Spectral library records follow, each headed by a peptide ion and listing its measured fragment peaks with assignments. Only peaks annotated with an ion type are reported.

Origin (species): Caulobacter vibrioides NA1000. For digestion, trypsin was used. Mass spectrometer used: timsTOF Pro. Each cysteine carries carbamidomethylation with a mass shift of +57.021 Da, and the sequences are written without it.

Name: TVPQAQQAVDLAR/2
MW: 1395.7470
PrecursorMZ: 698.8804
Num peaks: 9
226.117 2 int(PQ)
425.216 4 int(PQAQ)
541.292 3 y10-H2O++
573.336 3 y5
644.382 3 y6
772.425 2 y7
900.481 3 y8
971.526 6 y9
1196.642 100 y11
Certainty: firm, 99%

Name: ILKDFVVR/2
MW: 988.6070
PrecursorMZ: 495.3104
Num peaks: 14
227.173 1 b2
274.186 3 y2
357.213 1 int(LKD)
362.170 2 int(DFV)
373.222 3 y6-H2O++
373.714 8 y6-NH3++
470.297 4 b4
486.794 2 precursor-NH3++
520.321 23 y4
635.350 56 y5
746.420 7 y6-NH3
763.445 100 y6
876.528 44 y7
989.611 43 precursor
Certainty: firm, 99%

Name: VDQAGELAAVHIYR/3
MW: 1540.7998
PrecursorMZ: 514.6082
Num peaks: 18
338.182 25 y2
371.192 12 int(AGEL)
379.722 11 y6++
451.261 15 y3
564.811 92 y10++
588.327 91 y4
600.330 25 y11++
655.356 17 y12-H2O++
655.848 27 y12-NH3++
687.395 43 y5
713.352 16 b7
758.430 57 y6
829.467 100 y7
942.555 96 y8
1053.582 22 y9-H2O
1199.656 60 y11
1309.715 18 y12-H2O
1310.697 85 y12-NH3
Certainty: firm, 99%